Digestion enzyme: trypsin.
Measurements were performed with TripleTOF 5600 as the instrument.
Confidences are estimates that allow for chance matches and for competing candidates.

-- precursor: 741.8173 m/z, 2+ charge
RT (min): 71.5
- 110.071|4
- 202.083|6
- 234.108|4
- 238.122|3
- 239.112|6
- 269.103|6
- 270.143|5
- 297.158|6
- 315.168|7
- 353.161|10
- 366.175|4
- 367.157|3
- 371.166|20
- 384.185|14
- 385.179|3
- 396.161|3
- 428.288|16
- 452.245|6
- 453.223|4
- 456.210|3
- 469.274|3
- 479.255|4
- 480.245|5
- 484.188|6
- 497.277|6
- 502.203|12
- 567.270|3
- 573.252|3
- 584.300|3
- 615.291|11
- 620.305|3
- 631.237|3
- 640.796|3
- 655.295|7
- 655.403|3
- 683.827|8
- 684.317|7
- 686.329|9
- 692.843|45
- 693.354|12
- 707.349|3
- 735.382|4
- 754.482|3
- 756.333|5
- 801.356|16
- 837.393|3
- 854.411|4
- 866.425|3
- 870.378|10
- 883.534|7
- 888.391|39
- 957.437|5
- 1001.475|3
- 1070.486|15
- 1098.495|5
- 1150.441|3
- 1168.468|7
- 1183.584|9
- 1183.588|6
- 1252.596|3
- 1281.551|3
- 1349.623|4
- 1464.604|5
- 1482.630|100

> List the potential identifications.
NSLS[Phospho]LSDALMHTN
ID confidence: 0.99
Competing matches: none close

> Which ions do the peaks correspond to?
Imm-H (110.07); b2 (202.08); y2 (234.11); int. HT (239.11); b3-18 (297.16); b3 (315.17); y3-18 (353.16); y3 (371.17); b4-98 (384.19); b5-98 (497.28); y4 (502.20); b6-98 (584.30); y5 (615.29); y6 (686.33); y7 (801.36); y8-18 (870.38); y8 (888.39); y9 (1001.48); y10-98 (1070.49); y10-18 (1150.44); y10 (1168.47); y11-98 (1183.58); b12-98 (1252.60); y11 (1281.55); prec (1482.63)

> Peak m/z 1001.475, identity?
At m/z 1001.475: y9, corresponding to the last 9 residues (LSDALMHTN), charge 1+.

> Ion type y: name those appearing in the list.
y2, y3, y4, y5, y6, y7, y8, y9, y10 and y11.